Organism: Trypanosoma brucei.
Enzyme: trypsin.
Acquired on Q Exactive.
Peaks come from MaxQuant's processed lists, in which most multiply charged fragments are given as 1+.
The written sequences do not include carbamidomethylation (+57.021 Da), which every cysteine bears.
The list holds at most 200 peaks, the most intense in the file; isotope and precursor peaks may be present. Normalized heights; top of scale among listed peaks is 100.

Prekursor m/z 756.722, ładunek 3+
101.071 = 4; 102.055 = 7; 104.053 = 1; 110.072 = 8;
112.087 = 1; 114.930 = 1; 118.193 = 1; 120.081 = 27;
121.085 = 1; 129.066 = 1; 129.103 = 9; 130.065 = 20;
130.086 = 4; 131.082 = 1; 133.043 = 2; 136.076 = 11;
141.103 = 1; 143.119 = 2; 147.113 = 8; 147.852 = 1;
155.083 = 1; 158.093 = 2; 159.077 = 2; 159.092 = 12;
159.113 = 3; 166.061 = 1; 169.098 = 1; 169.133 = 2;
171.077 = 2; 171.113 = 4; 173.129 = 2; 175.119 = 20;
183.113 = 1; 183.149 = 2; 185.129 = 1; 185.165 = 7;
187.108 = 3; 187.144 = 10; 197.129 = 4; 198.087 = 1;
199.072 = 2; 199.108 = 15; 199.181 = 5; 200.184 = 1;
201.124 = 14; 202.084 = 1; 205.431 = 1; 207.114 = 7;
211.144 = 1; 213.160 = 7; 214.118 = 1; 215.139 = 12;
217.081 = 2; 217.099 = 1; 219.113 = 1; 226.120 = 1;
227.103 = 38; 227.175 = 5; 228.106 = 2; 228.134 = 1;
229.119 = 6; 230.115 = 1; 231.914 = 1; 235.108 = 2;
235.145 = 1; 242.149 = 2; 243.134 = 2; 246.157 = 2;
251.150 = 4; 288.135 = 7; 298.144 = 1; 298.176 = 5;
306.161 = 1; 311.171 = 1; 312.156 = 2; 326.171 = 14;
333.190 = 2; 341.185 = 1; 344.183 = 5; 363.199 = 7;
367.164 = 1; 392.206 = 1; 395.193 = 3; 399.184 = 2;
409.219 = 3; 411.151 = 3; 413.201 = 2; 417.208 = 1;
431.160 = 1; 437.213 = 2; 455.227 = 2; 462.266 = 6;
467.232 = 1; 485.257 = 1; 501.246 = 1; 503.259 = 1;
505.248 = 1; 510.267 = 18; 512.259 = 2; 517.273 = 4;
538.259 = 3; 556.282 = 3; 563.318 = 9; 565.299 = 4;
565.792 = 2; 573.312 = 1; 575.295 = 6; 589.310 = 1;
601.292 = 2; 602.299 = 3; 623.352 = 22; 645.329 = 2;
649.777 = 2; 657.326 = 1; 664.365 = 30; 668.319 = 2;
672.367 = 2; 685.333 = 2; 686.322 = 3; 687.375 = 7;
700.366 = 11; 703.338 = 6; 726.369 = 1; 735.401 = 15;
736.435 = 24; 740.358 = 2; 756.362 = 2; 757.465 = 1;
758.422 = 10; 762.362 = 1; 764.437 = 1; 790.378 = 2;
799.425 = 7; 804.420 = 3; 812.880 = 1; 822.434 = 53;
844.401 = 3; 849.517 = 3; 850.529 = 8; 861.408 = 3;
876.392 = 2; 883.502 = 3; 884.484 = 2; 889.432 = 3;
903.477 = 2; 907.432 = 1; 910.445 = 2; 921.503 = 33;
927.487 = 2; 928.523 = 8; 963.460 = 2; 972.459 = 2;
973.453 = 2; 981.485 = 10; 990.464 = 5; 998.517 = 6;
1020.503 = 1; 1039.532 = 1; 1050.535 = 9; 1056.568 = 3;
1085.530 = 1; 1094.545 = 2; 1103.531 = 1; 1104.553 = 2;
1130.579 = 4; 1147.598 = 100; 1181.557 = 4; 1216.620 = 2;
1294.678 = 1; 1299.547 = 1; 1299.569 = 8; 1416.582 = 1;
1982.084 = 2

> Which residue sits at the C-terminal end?
Arginine, symbol R.

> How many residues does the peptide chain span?
21 amino acid residues.

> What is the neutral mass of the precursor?
2267.144 Da, which is the difference m/z − 1.00728 multiplied by 3.

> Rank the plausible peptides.
FSANSLTWTLPEVSATTVSTR
Chance of being right: 99%

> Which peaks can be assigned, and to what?
102.055: imm(E)
112.087: imm(R-NH3)
120.081: imm(F)
121.085: imm(F) isotope
131.082: int(SA-CO)
158.093: y1-NH3
159.077: int(SA)
159.092: imm(W)
159.113: int(VS-CO)
169.098: int(VS-H2O)
173.129: int(SL-CO)
175.119: y1
183.113: int(SL-H2O)
183.149: int(LP-CO)
187.108: int(VS)
187.144: int(LT-CO)
197.129: int(LT-H2O)
199.108: int(PE-CO)
201.124: int(SL)
202.084: int(NS)
207.114: a2
211.144: int(LP)
215.139: int(LT)
217.099: b2-H2O
227.103: int(PE)
228.106: int(PE) isotope
229.119: int(EV)
235.108: b2
288.135: b3-H2O
326.171: int(PEV)
363.199: y3
413.201: int(PEVS)
462.266: y4
563.318: y5
565.299: y11-H2O++
565.792: y11-NH3++
602.299: b6-H2O
664.365: y6
672.367: y13-H2O++
703.338: b7-H2O
735.401: y7
804.420: y8-H2O
822.434: y8
889.432: b8-H2O
907.432: b8
921.503: y9
990.464: b9-H2O
1050.535: y10
1130.579: y11-NH3
1147.598: y11

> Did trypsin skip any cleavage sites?
Missed cleavages: none.